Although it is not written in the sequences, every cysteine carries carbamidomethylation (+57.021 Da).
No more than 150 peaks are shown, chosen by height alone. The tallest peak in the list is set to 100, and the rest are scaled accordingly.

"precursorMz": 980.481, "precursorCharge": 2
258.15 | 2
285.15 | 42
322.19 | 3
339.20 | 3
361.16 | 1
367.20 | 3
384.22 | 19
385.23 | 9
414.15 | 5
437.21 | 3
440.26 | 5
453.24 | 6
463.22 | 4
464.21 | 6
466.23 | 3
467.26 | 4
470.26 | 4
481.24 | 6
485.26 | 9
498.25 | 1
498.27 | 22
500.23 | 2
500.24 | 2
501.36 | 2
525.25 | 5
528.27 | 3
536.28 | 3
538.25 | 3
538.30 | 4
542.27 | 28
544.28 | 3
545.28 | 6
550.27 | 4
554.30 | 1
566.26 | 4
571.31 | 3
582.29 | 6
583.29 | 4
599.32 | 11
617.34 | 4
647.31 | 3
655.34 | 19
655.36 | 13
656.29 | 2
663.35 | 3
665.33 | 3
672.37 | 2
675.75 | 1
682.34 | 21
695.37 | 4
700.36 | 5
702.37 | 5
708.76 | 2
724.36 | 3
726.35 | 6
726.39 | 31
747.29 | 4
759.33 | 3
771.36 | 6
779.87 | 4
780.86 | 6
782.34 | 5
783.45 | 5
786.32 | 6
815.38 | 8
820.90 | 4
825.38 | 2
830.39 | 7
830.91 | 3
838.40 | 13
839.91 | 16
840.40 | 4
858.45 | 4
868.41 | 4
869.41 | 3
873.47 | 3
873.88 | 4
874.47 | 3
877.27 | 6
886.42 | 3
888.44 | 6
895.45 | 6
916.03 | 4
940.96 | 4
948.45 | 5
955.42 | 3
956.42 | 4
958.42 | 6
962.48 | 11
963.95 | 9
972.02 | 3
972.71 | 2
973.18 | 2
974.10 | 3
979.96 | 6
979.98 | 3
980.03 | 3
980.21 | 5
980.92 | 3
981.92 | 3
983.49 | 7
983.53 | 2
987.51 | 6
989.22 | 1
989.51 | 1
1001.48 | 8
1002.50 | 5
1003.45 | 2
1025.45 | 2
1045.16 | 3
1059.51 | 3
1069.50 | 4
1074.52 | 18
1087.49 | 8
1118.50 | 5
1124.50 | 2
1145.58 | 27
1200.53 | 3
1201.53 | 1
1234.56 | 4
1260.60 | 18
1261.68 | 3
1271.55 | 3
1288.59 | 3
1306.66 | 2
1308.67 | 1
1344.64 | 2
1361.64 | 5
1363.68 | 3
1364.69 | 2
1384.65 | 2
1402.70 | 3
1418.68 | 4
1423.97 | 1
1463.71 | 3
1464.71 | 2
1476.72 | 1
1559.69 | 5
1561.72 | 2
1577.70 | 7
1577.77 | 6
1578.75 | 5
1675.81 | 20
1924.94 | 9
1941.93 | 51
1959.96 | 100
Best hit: GNIVNTTDASNFALGYFR
ID confidence: very high, 99%
Modified residues: none
Chemical formula: C87H130N24O28
Monoisotopic mass: 1958.9486 Da
From protein: DUF4249 domain-containing protein (SAMN05444388_103134, A0A1M5KLZ8)
Location: 251-268
Fragment assignments:
1959.96 precursor
285.15 b3
726.39 y6
542.27 y4
1145.58 y10
498.27 b5
682.34 b7-H2O
1675.81 y15
384.22 b4
1074.52 y9
1260.60 y11
655.36 y5
838.40 y15(2+)
599.32 b6
385.23 b4 iso1
485.26 y3
815.38 b8
1087.49 b11
582.29 b6-NH3
481.24 b5-NH3
987.51 y8
1361.64 y12
1559.69 y14-NH3
700.36 b7
525.25 y4-NH3
1069.50 b11-H2O
583.29 b6-NH3 iso1
779.87 y14-H2O(2+)
1418.68 b14
868.41 b9-H2O
956.42 b10-NH3
1234.56 b12
886.42 b9
322.19 y2
1288.59 b13-NH3
367.20 b4-NH3
869.41 b9-H2O iso1
873.47 y7
1059.51 a11
672.37 a7
1344.64 y12-NH3

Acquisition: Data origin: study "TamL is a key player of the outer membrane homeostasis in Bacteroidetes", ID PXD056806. Source organism: Flavobacterium johnsoniae. Sample conditions: medium: CYE medium. Protease used: trypsin. Acquired on timsTOF Pro.